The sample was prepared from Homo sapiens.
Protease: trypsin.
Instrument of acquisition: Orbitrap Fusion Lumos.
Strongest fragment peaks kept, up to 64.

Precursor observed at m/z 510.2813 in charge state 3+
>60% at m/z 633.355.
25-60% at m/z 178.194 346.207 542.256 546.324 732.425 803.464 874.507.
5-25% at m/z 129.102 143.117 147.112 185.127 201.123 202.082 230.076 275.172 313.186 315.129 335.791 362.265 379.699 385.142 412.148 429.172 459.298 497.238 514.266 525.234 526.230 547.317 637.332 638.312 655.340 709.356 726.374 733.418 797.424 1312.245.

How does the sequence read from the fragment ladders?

For the precursor at m/z 510.2813 in charge state 3+, the neutral mass is 1527.822 Da.

Beginning at water plus a proton (19.018), read the y ions from the C-terminus:
y1 147.112: +128.094 = K
y2 275.172: +128.060 = Q
y3 346.207: +71.035 = A
y4 459.298: +113.091 = L/I
y5 546.324: +87.026 = S
y6 633.355: +87.031 = S
y7 732.425: +99.070 = V
y8 803.464: +71.039 = A
y9 874.507: +71.043 = A
The whole peptide (MH+) lies 654.32 above the last y ion, matching a stretch that the mass alone does not identify

b-ion series, N-terminus onward, starting at 1.007 (a proton):
b2 230.076: +229.069 = possibly D + N (order not shown)
b(n) 429.172: +199.096 = possibly A + Q (order not shown)
b(n) 542.256: +113.084 = L/I
b(n) 655.340: +113.084 = L/I
b(n) 726.374: +71.034 = A
b(n) 797.424: +71.050 = A

Together the steps give <gap 229.069><gap 199.096>LLAAVSSLAQK, with each open stretch written as its mass. Any L could be I.

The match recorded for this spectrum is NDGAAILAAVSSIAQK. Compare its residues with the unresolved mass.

229.069: ND, 229.070 by calculation
199.096: GAA, 199.096 by calculation
The whole peptide comes to 1527.826 Da, against 1527.822 measured.

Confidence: secure, 99%
What each peak is:
129.102 y1-18
147.112 y1
185.127 AI internal
201.123 SI internal
202.082 a2
230.076 b2
275.172 y2
313.186 IAQ internal
315.129 DGAA internal
346.207 y3
412.148 b5-17
429.172 b5
459.298 y4
525.234 b6-17
542.256 b6
546.324 y5
633.355 y6
637.332 b7-18
638.312 b7-17
655.340 b7
709.356 b8-17
726.374 b8
732.425 y7
797.424 b9
803.464 y8
874.507 y9